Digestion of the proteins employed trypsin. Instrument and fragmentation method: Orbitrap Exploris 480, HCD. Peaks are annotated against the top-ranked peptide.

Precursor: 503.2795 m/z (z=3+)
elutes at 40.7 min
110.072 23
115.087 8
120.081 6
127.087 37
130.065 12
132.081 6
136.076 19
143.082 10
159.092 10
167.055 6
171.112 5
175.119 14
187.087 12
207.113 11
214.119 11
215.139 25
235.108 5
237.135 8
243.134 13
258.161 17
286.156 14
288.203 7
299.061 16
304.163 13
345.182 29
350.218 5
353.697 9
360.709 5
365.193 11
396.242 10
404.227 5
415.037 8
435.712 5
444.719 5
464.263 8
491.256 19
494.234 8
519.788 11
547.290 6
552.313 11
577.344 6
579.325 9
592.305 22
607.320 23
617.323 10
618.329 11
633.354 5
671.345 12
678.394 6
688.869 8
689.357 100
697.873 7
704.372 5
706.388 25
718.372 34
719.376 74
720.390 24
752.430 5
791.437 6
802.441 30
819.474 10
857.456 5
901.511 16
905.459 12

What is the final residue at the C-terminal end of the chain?
It is arginine (R).

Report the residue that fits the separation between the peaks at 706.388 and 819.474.
Gap: 113.086 | Match: leucine or isoleucine (L/I) | Residue mass: 113.084

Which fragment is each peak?
y1 (175.119), y3 (404.227), y4 (491.256), y5 (592.305), y6 (689.357), y6(2+) (345.182), y7 (802.441), y8 (901.511), y9(2+) (519.788), y11(2+) (633.354), y12(2+) (697.873), b2 (243.134), b5 (607.320), b5(2+) (304.163), b6 (706.388), b6(2+) (353.697), b7 (819.474), y6-H2O (671.345), y12-H2O(2+) (688.869), a2 (215.139), a5 (579.325), a6 (678.394), int. HV (237.135), int. LHV (350.218), int. NLH (365.193), int. NLHV (464.263), int. ENLH (494.234), Imm-H (110.072)

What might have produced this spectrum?
LENLHVLPTSQTR 0.99

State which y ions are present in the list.
y1, y3, y4, y5, y6, y7, y8, y9, y11 and y12.

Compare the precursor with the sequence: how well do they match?
From the calculated m/z, 503.2791, an error of +0.8 ppm follows.

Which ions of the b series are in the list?
b2, b5, b6 and b7.